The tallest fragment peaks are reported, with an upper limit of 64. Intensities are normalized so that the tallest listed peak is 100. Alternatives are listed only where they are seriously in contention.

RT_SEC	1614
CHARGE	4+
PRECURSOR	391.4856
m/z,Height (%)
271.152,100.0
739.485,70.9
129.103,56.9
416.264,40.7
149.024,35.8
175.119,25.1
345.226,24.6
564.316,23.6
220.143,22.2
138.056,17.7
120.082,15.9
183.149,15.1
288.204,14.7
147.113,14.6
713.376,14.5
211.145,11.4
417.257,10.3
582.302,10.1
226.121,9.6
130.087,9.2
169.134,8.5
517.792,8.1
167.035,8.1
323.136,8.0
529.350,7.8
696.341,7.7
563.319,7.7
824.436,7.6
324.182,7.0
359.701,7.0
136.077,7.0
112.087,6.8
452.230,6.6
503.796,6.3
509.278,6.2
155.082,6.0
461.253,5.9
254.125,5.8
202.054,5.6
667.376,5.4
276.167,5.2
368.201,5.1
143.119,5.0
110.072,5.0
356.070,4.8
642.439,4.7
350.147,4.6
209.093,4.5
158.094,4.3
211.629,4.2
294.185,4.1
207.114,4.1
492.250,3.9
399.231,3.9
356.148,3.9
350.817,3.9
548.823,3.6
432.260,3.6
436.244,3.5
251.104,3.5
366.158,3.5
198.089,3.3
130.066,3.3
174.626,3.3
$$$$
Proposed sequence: RNPVDNKPLIAGLR, 0.99
Elemental formula: C68H119N23O19; Calculated mass: 1561.9053 Da; Backbone bonds with an ion: 12 of 13; Source protein: Coenzyme Q-binding protein COQ10, mitochondrial (COQ10, Q08058); Protein positions: 84-97; Species: Saccharomyces cerevisiae; Order not fixed by the main ion series: R1-N2
Peaks accounted for:
mz,ion
175.119,y1
288.204,y2
345.226,y3
416.264,y4
529.350,y5
642.439,y6
739.485,y7
548.823,y10²⁺
271.152,b2
136.077,b2²⁺
368.201,b3
582.302,b5
696.341,b6
824.436,b7
461.253,b8²⁺
517.792,b9²⁺
158.094,y1-NH3
399.231,y4-NH3
254.125,b2-NH3
509.278,b9-NH3²⁺
183.149,internal-PL-CO
211.145,internal-PL
112.087,imm(R-NH3)

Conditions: The specimen is from Saccharomyces cerevisiae. Sample details: material: mitochondria; genotype: fmp40 deletion; method: Orbitrap Exploris 480, DDA positive mode. The digest was prepared with trypsin. Which fragmentation method? HCD.